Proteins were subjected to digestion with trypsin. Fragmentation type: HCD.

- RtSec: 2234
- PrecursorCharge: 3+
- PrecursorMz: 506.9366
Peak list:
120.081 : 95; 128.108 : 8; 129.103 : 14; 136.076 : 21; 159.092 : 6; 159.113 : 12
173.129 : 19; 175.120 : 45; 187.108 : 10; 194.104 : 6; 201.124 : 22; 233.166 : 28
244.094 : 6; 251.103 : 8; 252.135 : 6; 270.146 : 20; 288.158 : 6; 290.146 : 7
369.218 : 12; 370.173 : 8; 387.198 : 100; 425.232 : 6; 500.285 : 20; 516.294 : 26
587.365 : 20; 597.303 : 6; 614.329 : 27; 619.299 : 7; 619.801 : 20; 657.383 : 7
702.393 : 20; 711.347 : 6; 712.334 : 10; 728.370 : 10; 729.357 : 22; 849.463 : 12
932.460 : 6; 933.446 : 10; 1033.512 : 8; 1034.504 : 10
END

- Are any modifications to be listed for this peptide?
  Modifications to report: none.

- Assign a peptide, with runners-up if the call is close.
  VTSVVTGFNNLPDR (prob. 0.99)

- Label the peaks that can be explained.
  120.081 (imm(F)); 159.113 (int(SV-CO)); 173.129 (a2+); 175.120 (y1+); 187.108 (int(SV)); 194.104 (y3++); 201.124 (b2+); 270.146 (b3-H2O+); 288.158 (b3+); 290.146 (y2+); 369.218 (b4-H2O+); 370.173 (y3-NH3+); 387.198 (y3+); 500.285 (y4+); 597.303 (y5-NH3+); 614.329 (y5+); 711.347 (y6-NH3+); 728.370 (y6+); 932.460 (y8+); 1033.512 (y9+)